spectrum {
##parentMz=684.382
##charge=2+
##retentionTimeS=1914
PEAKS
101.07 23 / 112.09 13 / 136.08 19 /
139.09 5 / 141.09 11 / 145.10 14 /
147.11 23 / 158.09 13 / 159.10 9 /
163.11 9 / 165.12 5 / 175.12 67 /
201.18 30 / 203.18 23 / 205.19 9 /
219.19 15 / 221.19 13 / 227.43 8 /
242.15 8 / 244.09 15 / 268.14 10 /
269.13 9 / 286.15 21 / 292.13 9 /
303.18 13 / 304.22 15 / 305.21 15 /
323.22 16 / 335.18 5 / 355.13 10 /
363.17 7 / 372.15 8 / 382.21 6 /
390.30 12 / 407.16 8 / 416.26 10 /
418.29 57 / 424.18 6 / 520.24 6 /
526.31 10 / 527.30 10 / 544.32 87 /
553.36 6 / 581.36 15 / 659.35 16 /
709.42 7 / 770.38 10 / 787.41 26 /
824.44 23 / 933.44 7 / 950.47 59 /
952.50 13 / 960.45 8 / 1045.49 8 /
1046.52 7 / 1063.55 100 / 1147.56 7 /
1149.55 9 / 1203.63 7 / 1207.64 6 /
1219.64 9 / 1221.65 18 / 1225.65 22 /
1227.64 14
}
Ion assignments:
101.07,Imm-Q
112.09,Imm-R-NH3
136.08,Imm-Y
158.09,y(1)-NH3
175.12,y(1)
242.15,internal-QL
244.09,internal-QD
286.15,y(2)-NH3
292.13,internal-YQ
303.18,y(2)
372.15,internal-QDQ
390.30,a(1)
407.16,internal-YQD
416.26,y(3)
418.29,b(1)
526.31,y(4)-H2O
527.30,y(4)-NH3
544.32,y(4)
553.36,a(2)
581.36,b(2)
659.35,y(5)
709.42,b(3)
770.38,y(6)-NH3
787.41,y(6)
824.44,b(4)
933.44,y(7)-NH3
950.47,y(7)
952.50,b(5)
First choice: (itraq8)-LYQDQLQR (confidence 99%)
Formula: C53[13C]7H98N17[15N]O18 | Monoisotopic mass: 1366.7512 Da | Bonds covered: 7 of 7 | Order taken from the database: none

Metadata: Material from Capra hircus was analysed. Digest: trypsin. The instrument used was Q Exactive HF.